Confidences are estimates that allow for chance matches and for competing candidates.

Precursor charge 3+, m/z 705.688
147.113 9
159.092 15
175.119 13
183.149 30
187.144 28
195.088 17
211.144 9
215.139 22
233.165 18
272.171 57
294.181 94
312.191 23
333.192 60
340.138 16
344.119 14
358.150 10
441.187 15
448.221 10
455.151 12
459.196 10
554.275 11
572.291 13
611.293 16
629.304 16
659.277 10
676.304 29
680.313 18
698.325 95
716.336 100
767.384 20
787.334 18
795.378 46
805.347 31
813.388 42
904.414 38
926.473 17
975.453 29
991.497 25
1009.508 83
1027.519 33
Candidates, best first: {"HGYTLGSPITLAVENNDWK": "99%"}
PTMs: none | Formula: C95H143N25O30 | Share of listed intensity explained: 85% | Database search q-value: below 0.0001 | From protein: Chorismate synthase (aroC, A0A0B6AI76) | Precursor neutral mass: 2114.042 Da | Residues whose order the peaks leave open: H1-G2, L5-G6
What each peak is:
ion	m/z
y1	147.11
immonium W	159.09
internal PI-CO	183.15
internal TL-CO	187.14
b2	195.09
internal PI	211.14
internal TL	215.14
internal PIT-H2O	294.18
internal PIT	312.19
y2	333.19
b3-H2O	340.14
internal NND	344.12
b3	358.15
b4-H2O	441.19
y3	448.22
b4	459.20
b5-H2O	554.28
b6-H2O	611.29
b6	629.30
y5-NH3	659.28
y5	676.30
b7-H2O	698.33
b7	716.34
y6-H2O	787.33
b8-H2O	795.38
y6	805.35
b8	813.39
y7	904.41
b9	926.47
y8	975.45
b10-H2O	1009.51
b10	1027.52

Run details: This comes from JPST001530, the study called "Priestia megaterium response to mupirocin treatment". The sample originates from Priestia megaterium NBRC 15308 = ATCC 14581. The study examines the expression of two isoleucyl-tRNA synthetase genes (ileS1, constitutive; ileS2, stress-induced and conferring mupirocin resistance) in Priestia megaterium. Cells were grown under control conditions and with mupirocin, and their proteomes were analysed. Sample conditions: strain: NBRC 15308 (ATCC 14581). The peptides result from digestion with trypsin. MS used: Q Exactive.